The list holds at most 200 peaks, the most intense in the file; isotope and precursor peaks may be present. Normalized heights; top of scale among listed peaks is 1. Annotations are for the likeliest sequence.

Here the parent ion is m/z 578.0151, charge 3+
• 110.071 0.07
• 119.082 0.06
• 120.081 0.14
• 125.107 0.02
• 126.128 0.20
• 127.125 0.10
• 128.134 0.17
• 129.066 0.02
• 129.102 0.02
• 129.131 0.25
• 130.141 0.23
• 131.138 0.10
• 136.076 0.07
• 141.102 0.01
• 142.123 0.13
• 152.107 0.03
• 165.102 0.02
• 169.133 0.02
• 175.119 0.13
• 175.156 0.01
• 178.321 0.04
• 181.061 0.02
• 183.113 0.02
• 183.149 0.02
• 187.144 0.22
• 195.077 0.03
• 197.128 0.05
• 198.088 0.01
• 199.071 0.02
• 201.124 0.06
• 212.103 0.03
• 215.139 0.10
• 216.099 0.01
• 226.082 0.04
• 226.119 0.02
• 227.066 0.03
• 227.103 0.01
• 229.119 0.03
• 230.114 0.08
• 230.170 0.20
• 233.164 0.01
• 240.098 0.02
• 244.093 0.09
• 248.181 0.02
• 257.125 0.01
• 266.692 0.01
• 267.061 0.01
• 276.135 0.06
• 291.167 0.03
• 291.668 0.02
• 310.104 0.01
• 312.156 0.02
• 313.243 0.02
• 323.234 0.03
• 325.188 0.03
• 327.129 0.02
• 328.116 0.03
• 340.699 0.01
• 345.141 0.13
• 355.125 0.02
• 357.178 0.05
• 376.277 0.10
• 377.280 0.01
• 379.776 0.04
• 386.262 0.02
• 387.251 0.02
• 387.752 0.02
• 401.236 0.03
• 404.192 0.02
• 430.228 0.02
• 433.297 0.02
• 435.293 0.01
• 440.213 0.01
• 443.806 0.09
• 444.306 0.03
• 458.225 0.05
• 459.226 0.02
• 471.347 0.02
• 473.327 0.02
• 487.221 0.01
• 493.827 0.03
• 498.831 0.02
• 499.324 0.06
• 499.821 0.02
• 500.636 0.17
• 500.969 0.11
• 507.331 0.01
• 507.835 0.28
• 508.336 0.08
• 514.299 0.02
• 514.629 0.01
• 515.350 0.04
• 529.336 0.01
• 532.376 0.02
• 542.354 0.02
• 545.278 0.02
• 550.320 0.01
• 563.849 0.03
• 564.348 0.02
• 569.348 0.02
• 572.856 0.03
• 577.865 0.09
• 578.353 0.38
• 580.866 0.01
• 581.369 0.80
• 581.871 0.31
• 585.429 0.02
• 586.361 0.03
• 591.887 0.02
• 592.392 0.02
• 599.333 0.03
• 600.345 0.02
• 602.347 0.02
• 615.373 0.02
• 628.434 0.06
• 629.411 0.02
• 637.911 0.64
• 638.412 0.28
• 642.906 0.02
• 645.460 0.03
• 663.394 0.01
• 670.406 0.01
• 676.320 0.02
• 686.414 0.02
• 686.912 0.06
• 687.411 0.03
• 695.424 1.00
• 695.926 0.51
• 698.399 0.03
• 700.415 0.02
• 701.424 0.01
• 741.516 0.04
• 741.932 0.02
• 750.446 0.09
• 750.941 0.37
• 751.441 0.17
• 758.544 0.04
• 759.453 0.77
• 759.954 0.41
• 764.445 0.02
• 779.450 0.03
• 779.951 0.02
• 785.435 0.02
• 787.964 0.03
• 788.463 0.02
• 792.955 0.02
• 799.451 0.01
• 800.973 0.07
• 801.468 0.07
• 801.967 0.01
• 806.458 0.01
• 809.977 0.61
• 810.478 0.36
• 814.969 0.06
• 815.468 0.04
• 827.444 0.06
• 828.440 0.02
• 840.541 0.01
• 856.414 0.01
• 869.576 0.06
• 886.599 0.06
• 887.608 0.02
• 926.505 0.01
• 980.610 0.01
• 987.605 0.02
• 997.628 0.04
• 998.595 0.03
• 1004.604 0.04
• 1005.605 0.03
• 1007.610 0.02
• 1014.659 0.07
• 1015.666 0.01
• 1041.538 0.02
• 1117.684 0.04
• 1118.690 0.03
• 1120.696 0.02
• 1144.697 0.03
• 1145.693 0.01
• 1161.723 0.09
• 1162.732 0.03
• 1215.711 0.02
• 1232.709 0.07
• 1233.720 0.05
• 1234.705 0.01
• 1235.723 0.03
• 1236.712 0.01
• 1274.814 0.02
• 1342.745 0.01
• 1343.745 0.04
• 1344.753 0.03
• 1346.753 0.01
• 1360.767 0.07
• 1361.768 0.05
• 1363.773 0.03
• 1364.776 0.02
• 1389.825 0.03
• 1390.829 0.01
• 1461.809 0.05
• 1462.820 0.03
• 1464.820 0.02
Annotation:
  175.119 y1 +R
  532.376 y2 +K(tmt)
  266.692 y2++
  645.460 y3 +L
  323.234 y3++
  758.544 y4 +L
  379.776 y4++
  886.599 y5 +Q
  443.806 y5++
  1014.659 y6 +Q
  507.835 y6++
  1161.723 y7 +F
  581.369 y7++
  1274.814 y8 +I
  637.911 y8++
  695.424 y9++ +D
  759.453 y10++ +Q
  809.977 y11++ +T
  215.139 b2 +IT
  458.225 b4 +QD
  515.350 y2-NH3
  628.434 y3-NH3
  741.516 y4-NH3
  869.576 y5-NH3
  435.293 y5-NH3++
  997.628 y6-NH3
  499.324 y6-NH3++
  1144.697 y7-NH3
  572.856 y7-NH3++
  686.414 y9-H2O++
  686.912 y9-NH3++
  750.446 y10-H2O++
  750.941 y10-NH3++
  800.973 y11-H2O++
  197.128 b2-H2O
  325.188 b3-H2O
  440.213 b4-H2O
  187.144 a2
  430.228 a4
  201.124 internal-DI-CO
  212.103 internal-TQ-H2O
  216.099 internal-QD-CO
  229.119 internal-DI
  230.114 internal-TQ
  244.093 internal-QD
  257.125 internal-QQ
  276.135 internal-FQ
  327.129 internal-TQD-H2O
  345.141 internal-TQD
  357.178 internal-QDI
  404.192 internal-FQQ
  471.347 internal-LK(tmt)
  120.081 Imm-F
  230.170 whole tag
  126.128 reporter ion
  127.125 reporter ion
  128.134 reporter ion
  129.131 reporter ion
  130.141 reporter ion
  131.138 reporter ion
  444.306 y5++ isotope
  459.226 b4 isotope
  499.821 y6-NH3++ isotope
  508.336 y6++ isotope
  581.871 y7++ isotope
  638.412 y8++ isotope
  687.411 y9-NH3++ isotope
  695.926 y9++ isotope
  751.441 y10-NH3++ isotope
  759.954 y10++ isotope
  801.468 y11-H2O++ isotope
  801.967 y11-H2O++ 2nd isotope
  810.478 y11++ isotope
  887.608 y5 isotope
  1015.666 y6 isotope
  1145.693 y7-NH3 isotope
  1162.732 y7 isotope
What it could be:
  ITQDIFQQLLK(tmt)R, 0.99
Elemental formula: C76[13C]4H135N20[15N]O21
Calculated monoisotopic mass: 1731.0246 Da
Error: -0.6 ppm
Bond coverage: 11 of 11
Precursor neutral mass: 1731.023 Da

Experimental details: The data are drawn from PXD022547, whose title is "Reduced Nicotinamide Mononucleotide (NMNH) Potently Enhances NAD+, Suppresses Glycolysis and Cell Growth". The sample was prepared from Homo sapiens. The sample: material: cultured cells. Cleaved with trypsin. Precursors were fragmented using HCD; instrument: Orbitrap Fusion Lumos.